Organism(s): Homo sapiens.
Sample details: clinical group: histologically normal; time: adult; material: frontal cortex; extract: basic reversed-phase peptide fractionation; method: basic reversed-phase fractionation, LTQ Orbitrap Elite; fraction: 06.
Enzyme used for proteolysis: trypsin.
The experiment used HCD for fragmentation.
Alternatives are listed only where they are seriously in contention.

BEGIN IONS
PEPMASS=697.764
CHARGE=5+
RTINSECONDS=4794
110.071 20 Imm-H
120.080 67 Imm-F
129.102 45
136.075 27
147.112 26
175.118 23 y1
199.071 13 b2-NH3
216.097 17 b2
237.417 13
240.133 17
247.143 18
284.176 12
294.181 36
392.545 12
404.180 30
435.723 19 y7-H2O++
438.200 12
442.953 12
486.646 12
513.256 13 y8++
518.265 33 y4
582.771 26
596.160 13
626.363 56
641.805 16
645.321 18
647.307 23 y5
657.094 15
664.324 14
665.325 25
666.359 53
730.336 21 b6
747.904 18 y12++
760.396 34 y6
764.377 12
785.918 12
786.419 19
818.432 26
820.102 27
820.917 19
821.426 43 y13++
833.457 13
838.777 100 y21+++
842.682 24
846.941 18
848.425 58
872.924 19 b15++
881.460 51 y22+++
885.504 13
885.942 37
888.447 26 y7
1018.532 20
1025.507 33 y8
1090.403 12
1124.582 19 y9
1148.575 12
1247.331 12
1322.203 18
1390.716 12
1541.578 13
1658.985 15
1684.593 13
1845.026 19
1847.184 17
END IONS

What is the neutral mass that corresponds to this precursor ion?
3483.784 Da [(m/z − 1.00728) × 5].

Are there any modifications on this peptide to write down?
None to report.

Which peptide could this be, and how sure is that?
TNEKEQLQGLNDRFAVFIEKVHQLETQNR
Conf.: near certain